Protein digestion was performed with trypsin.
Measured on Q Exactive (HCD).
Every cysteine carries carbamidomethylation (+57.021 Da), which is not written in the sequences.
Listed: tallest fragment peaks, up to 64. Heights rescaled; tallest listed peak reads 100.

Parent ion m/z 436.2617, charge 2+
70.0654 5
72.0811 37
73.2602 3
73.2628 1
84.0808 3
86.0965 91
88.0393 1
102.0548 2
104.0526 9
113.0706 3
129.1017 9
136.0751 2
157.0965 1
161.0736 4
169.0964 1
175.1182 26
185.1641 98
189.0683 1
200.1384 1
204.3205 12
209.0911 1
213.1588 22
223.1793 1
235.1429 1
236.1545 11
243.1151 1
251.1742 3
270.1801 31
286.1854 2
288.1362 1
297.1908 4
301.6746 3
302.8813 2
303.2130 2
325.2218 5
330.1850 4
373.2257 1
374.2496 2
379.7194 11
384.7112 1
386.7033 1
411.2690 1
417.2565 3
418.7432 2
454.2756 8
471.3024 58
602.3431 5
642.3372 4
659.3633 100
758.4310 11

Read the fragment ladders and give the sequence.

From precursor m/z 436.2617 and charge 2+, the neutral mass comes to 870.509 Da.

y ions, from the C-terminus, starting at water plus a proton (19.018):
y1 175.1182: +156.1004 = R
y2 303.2130: +128.0948 = K
y3 374.2496: +71.0366 = A
y4 471.3024: +97.0528 = P
y5 602.3431: +131.0407 = M
y6 659.3633: +57.0202 = G
y7 758.4310: +99.0677 = V
Subtract the last y ion from the whole peptide (MH+): 113.09 = L/I

b series from the N-terminal end, starting value H+ (1.007):
b2 213.1588: +212.1515 = a gap that could be L/I + V
b3 270.1801: +57.0213 = G

The peptide LVGMPAKR is the match, with a theoretical mass of 870.511 Da. Caveat: nothing in these steps tells L from I.

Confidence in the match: confident
Matched peaks: y1 175.12, y2 303.21, y3 374.25, y4 471.30, y4++ 236.15, y5 602.34, y5++ 301.67, y6 659.36, y6++ 330.19, y7 758.43, y7++ 379.72, b2 213.16, b3 270.18, y2-NH3 286.19, y4-NH3 454.28, y6-NH3 642.34, a2 185.16, int. VG-CO 129.10, int. VG 157.10, int. GM-CO 161.07, int. PA 169.10, int. GM 189.07, int. AK 200.14, int. VGM 288.14, int. PAK 297.19, imm P 70.07, imm V 72.08, imm K-NH3 84.08, imm L/I 86.10, imm M 104.05